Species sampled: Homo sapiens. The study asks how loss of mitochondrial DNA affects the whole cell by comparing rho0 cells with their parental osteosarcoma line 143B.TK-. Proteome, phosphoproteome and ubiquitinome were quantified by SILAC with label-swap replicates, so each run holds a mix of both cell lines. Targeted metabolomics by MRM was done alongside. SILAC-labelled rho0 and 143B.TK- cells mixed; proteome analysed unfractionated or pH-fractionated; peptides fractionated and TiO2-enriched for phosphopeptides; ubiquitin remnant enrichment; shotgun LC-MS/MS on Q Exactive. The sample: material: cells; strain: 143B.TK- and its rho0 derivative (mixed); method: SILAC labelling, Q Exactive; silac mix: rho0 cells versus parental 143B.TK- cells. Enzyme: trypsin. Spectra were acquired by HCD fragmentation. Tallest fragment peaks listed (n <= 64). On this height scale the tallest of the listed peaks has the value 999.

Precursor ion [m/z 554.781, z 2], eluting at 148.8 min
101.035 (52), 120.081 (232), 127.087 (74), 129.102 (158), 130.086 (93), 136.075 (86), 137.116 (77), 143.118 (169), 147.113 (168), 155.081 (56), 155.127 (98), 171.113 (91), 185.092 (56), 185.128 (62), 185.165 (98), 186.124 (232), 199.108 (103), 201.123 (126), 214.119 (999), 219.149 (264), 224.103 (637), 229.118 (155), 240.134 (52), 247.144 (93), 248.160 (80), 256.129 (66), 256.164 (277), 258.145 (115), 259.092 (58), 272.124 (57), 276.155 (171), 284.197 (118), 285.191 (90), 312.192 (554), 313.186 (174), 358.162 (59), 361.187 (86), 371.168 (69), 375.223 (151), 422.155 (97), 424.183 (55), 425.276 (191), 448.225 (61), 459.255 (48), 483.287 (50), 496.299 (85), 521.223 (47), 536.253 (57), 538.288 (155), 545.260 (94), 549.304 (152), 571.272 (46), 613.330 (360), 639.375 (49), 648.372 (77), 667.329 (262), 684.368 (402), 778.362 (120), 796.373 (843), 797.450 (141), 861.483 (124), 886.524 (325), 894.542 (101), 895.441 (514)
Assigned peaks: y1+ +K 147.113 | y2+ +E 276.155 | y3+ +V 375.223 | y4+ +Y 538.288 | y5+ +E 667.329 | y6+ +E 796.373 | y7+ +V 895.441 | y7++ 448.225 | b1+ +[+43.0058]-G 101.035 | b2+ +L 214.119 | b3+ +V 313.186 | b5+ +EE 571.272 | y1-H2O+ 129.102 | y1-NH3+ 130.086 | y2-H2O+ 258.145 | y6-H2O+ 778.362 | a2+ 186.124 | a3+ 285.191 | VE-CO internal 201.123 | VE internal 229.118 | EE internal 259.092 | VEE internal 358.162 | EEY internal 422.155 | VEEY internal 521.223 | Y immonium 136.075
Likeliest peptide: [+43.0058]-GLVEEYVEK
Certainty: firm
Modified residues: carbamylation on the N-terminus | Explained intensity: 47% | Backbone bonds with an ion: 8 of 8 | Source protein: Mapk-regulated corepressor-interacting protein 1 (MCRIP1, C9JLW8) | Organism: Homo sapiens | Precursor neutral mass: 1107.547 Da | Order not shown by the fragments: none